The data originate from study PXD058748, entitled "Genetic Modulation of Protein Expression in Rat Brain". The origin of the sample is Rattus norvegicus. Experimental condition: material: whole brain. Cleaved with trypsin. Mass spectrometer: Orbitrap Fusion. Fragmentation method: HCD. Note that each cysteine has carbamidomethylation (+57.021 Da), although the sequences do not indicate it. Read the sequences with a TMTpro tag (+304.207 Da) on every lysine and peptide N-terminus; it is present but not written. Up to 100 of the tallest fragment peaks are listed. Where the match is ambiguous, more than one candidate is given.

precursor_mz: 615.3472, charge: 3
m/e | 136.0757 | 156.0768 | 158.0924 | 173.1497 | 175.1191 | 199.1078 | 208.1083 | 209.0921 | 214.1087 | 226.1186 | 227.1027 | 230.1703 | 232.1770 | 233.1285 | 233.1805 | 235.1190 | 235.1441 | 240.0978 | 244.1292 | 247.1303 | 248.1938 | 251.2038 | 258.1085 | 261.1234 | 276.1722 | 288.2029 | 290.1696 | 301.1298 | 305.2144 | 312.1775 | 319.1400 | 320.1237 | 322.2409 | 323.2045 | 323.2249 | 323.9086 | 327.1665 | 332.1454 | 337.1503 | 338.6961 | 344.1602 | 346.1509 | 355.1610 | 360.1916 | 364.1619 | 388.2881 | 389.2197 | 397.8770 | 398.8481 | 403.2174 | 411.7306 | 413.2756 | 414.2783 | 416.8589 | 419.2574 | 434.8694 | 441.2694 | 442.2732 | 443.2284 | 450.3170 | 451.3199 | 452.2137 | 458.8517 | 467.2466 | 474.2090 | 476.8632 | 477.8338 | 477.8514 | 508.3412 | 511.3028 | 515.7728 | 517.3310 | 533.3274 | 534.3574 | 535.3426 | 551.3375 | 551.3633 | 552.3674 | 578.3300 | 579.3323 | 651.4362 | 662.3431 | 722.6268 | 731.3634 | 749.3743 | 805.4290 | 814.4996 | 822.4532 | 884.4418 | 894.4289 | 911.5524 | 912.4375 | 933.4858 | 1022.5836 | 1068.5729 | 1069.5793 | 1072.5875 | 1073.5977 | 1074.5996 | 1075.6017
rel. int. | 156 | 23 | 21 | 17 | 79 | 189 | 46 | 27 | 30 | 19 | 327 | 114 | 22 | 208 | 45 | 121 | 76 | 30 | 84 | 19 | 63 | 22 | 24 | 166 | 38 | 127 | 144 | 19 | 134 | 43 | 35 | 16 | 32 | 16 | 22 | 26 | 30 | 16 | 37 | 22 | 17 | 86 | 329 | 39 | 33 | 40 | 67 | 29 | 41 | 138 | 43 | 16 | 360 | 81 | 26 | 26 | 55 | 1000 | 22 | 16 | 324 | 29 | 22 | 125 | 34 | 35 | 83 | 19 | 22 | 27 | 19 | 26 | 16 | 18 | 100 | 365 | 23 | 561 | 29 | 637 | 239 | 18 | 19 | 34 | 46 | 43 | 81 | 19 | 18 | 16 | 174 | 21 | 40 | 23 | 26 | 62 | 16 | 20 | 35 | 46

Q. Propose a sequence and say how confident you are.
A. HHPEQPYVTK
Estimated probability: 0.99

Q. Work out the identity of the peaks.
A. y1+ at 451.32, y2+ at 552.37, y3+ at 651.44, y4+ at 814.50, y5+ at 911.55, b1+ at 442.27, b2+ at 579.33, b2++ at 290.17, b3++ at 338.70, b4+ at 805.43, b4++ at 403.22, b5+ at 933.49, b5++ at 467.25, b6++ at 515.77, y2-H2O+ at 534.36, y2-NH3+ at 535.34, y6-NH3+ at 1022.58, y6-H2O++ at 511.30, a1+ at 414.28, a2+ at 551.34, int(PE-CO) at 199.11, int(PE-H2O) at 209.09, int(QP) at 226.12, int(PE) at 227.10, int(PY-CO) at 233.13, int(HP) at 235.12, int(EQ-H2O) at 240.10, int(EQ) at 258.11, int(PY) at 261.12, int(PEQ-H2O) at 337.15, int(HPE-H2O) at 346.15, int(PEQ) at 355.16, int(PYV) at 360.19, int(HPE) at 364.16, int(PEQP) at 452.21, immonium Y at 136.08, whole tag at 305.21